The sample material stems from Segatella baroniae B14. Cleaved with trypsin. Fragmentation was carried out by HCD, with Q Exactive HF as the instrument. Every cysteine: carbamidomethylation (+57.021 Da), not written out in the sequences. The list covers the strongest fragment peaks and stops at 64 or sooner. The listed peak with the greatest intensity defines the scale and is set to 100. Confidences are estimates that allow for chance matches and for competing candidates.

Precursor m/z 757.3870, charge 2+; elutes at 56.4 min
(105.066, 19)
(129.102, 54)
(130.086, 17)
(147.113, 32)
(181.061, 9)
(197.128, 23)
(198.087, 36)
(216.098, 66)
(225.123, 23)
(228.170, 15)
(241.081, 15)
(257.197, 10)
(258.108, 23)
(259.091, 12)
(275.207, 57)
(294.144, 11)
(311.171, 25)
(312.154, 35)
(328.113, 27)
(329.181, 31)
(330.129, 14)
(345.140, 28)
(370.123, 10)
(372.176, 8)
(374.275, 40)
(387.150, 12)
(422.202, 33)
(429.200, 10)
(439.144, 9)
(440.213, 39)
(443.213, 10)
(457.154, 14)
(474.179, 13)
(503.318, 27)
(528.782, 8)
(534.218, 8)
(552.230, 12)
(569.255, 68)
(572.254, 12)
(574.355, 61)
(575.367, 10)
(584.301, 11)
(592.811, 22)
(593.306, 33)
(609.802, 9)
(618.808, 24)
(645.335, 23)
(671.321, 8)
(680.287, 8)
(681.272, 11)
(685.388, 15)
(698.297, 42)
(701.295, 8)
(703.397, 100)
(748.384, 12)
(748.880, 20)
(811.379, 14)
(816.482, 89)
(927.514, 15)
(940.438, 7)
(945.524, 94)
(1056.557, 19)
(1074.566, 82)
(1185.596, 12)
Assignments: y1-H2O (129.102); y1-NH3 (130.086); y1 (147.113); a2 (197.128); internal-SQ-H2O (198.087); internal-SQ (216.098); b2 (225.123); internal-VK (228.170); internal-EE-H2O (241.081); y2-H2O (257.197); internal-QE (258.108); internal-EE (259.091); y2 (275.207); b3-H2O (294.144); internal-LSQ-H2O (311.171); b3 (312.154); internal-LSQ (329.181); internal-EAE (330.129); internal-SQE (345.140); internal-EEI (372.176); y3 (374.275); internal-QEE (387.150); b4-H2O (422.202); internal-EAEV (429.200); b4 (440.213); internal-EIEA (443.213); internal-SQEE (474.179); y4 (503.318); y9-H2O++ (528.782); b5-NH3 (552.230); b5 (569.255); y5 (574.355); y10-H2O++ (592.811); y10-NH3++ (593.306); y11++ (645.335); b6-H2O (680.287); b6-NH3 (681.272); y6-H2O (685.388); b6 (698.297); y6 (703.397); precursor-H2O++ (748.384); precursor-NH3++ (748.880); b7 (811.379); y7 (816.482); y8-H2O (927.514); y8 (945.524); y9-H2O (1056.557); y9 (1074.566); y10-NH3 (1185.596)
Putative peptide: (-17.03)-QLSQEEIEAEVKK
Estimated confidence: 0.99
Modified residues: cyclisation to pyroglutamate on the N-terminus
Elemental formula: C65H108N16O25
Precursor mass error: -5.1 ppm
Cleavages seen: 11 of 12
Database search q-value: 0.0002
Protein: YqeY family protein (PBR_2748, D8DZ35)
Residues: 95-107